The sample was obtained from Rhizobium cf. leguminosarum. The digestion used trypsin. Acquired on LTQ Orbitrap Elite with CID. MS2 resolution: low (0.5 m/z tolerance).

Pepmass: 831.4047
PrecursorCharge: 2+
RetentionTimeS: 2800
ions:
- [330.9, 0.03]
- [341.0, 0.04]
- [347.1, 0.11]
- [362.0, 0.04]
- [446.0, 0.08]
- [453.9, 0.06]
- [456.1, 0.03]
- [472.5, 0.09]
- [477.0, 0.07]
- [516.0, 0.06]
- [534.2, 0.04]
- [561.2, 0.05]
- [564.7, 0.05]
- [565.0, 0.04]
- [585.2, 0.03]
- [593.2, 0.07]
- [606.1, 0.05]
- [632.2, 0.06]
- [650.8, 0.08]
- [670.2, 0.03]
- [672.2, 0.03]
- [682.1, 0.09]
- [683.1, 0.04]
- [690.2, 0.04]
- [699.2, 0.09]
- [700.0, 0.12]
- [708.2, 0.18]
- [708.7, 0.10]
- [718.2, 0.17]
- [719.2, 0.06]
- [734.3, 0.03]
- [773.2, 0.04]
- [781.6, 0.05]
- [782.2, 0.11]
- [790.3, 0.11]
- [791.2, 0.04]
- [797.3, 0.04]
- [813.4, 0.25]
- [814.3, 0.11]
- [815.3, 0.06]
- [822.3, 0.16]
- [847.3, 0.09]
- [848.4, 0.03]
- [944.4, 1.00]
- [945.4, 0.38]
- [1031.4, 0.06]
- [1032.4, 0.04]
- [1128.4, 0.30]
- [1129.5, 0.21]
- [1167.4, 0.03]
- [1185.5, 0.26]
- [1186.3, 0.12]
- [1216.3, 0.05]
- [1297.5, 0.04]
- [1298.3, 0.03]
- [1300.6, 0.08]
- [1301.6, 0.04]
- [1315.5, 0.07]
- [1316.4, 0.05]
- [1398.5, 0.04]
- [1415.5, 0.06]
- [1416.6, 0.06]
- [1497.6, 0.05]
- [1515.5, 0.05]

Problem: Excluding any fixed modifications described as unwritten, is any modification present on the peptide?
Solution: No, none.

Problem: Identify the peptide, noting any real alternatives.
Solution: VFDDGPSPGGTADVTVK
Match probability: 0.99
Lower-ranked matches: none in contention

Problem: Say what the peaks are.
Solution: 347.1 [y3 +TVK] | 446.0 [y4 +V] | 561.2 [y5 +D] | 632.2 [y6 +A] | 790.3 [y8 +GT] | 847.3 [y9 +G] | 944.4 [y10 +P] | 472.5 [y10++] | 1031.4 [y11 +S] | 1128.4 [y12 +P] | 564.7 [y12++] | 1185.5 [y13 +G] | 593.2 [y13++] | 1300.6 [y14 +D] | 650.8 [y14++] | 1415.5 [y15 +D] | 708.2 [y15++] | 782.2 [y16++ +F] | 362.0 [b3 +VFD] | 477.0 [b4 +D] | 534.2 [b5 +G] | 718.2 [b7 +PS] | 1216.3 [b13] | 1315.5 [b14 +V] | 1416.6 [b15 +T] | 1515.5 [b16 +V] | 1167.4 [y13-H2O] | 699.2 [y15-H2O++] | 700.0 [b7-H2O] | 797.3 [b8-H2O] | 1297.5 [b14-H2O] | 1497.6 [b16-H2O] | 690.2 [a7] | 822.3 [parent-H2O++] | 719.2 [b7 iso1] | 791.2 [y8 iso1] | 848.4 [y9 iso1] | 945.4 [y10 iso1] | 1032.4 [y11 iso1] | 1129.5 [y12 iso1] | 1186.3 [y13 iso1] | 1298.3 [b14-H2O iso1] | 1301.6 [y14 iso1] | 1316.4 [b14 iso1]

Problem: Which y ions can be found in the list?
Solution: y3, y4, y5, y6, y8, y9, y10, y11, y12, y13, y14, y15 and y16.

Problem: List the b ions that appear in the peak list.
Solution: b3, b4, b5, b7, b13, b14, b15 and b16.

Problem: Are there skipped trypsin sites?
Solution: Zero missed sites.